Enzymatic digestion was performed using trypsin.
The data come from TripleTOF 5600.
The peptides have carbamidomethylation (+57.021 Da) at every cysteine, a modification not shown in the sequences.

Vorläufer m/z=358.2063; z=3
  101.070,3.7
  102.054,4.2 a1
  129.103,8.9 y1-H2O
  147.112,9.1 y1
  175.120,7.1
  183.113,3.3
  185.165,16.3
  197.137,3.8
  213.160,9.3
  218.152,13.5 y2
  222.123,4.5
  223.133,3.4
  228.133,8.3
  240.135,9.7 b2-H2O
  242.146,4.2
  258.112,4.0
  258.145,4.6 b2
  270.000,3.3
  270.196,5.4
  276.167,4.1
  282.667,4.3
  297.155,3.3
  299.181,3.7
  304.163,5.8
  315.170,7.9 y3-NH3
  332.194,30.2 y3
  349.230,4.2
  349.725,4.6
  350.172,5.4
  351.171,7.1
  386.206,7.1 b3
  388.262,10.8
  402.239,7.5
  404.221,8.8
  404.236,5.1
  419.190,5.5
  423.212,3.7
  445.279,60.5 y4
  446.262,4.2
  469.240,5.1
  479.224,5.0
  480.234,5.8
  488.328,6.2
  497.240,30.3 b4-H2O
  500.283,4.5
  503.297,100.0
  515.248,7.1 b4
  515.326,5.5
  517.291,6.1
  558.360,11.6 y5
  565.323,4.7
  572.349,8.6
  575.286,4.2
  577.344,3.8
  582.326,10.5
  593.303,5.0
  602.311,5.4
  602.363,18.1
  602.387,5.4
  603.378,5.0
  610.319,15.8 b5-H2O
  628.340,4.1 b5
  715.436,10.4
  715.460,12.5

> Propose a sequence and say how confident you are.
  EKQEILNAK: firm, 99%

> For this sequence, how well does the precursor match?
The calculated m/z is 358.2048, so the error is +4.3 ppm.